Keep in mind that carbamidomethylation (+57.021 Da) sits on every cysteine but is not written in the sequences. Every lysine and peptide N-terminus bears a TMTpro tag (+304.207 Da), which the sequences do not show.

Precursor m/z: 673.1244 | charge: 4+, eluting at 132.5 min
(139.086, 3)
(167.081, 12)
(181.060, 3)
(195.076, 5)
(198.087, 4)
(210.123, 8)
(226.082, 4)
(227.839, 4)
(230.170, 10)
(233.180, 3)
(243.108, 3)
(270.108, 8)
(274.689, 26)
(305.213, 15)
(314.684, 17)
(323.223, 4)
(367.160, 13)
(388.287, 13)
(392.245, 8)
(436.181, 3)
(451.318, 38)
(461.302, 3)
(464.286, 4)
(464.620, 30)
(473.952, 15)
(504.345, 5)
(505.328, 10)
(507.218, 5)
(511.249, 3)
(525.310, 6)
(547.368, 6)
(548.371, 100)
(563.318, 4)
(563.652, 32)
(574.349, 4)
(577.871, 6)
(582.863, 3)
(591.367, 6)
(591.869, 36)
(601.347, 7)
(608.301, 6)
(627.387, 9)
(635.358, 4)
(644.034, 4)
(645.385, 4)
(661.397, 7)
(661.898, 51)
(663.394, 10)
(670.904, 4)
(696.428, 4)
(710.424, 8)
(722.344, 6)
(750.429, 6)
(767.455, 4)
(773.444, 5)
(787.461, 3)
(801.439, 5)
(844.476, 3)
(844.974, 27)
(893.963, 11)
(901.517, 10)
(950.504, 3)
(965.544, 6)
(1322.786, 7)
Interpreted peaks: [(451.318, "y1+"), (548.371, "y2+"), (274.689, "y2++"), (635.358, "y9++"), (392.245, "b1+"), (505.328, "b2+"), (663.394, "b4+"), (750.429, "b5+"), (591.869, "b6++"), (627.387, "b7++"), (893.963, "b12++"), (950.504, "b13++"), (773.444, "y4-NH3+"), (574.349, "b3-H2O+"), (645.385, "b4-H2O+"), (582.863, "b6-H2O++"), (1322.786, "b8-H3PO4+"), (661.898, "b8-H3PO4++"), (710.424, "b9-H3PO4++"), (787.461, "b11-H3PO4++"), (844.974, "b12-H3PO4++"), (901.517, "b13-H3PO4++"), (965.544, "b14-H3PO4++"), (243.108, "internal-QN"), (270.108, "internal-PGD"), (367.160, "internal-PPGD"), (504.345, "internal-KA"), (511.249, "internal-PGDLQ"), (608.301, "internal-PPGDLQ"), (305.213, "cleaved tag")]
Top candidate: SISASKAS[Phospho]PPGDLQNPK (almost certain)
Mods: phosphorylation on S8
Chemical formula: C96[13C]21H197N24[15N]6O38P
Theoretical neutral mass: 2688.4669 Da
Precursor error: +0.6 ppm
Explained intensity: 64%
Cleavages seen: 11 of 16
Observed mass: 2688.468 Da
Residues the ladder does not order: S3-A4, P9-D12, Q14-N15

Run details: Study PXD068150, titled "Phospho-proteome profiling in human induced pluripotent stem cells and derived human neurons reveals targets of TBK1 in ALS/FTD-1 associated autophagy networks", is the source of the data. The biological material was derived from Homo sapiens. Experimental condition: method: TMTpro 18-plex, Orbitrap HCD MS2. Proteins were digested with trypsin. MS2 fragmentation method: HCD.